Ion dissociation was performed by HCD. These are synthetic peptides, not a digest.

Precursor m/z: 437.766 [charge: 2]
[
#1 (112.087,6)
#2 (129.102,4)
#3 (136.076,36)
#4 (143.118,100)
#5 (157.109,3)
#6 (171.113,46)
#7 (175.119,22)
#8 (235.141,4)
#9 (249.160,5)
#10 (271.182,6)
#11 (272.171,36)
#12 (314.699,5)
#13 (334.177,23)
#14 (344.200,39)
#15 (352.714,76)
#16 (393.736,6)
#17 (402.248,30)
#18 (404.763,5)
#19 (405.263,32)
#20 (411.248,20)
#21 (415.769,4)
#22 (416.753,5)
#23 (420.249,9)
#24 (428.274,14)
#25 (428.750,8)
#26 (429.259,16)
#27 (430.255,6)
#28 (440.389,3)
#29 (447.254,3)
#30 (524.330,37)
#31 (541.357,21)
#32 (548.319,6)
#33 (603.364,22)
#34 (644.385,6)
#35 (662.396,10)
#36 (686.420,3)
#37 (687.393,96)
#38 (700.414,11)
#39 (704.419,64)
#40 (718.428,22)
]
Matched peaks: y1 +R 175.119, y2 +P 272.171, y3 +R 428.274, y4 +L 541.357, y4++ 271.182, y5 +Y 704.419, y5++ 352.714, y6++ +V 402.248, b2 +AV 171.113, b3 +Y 334.177, b5 +LR 603.364, b6 +P 700.414, y1-H2O 157.109, y3-NH3 411.248, y4-NH3 524.330, y5-NH3 687.393, y5-NH3++ 344.200, y6-NH3++ 393.736, a2 143.118, imm R-NH3 112.087, imm Y 136.076
Sequences that fit:
* AVYLRPR (99%)
Modified residues: none; Molecular formula: C40H67N13O9; Cleavages seen: 6 of 6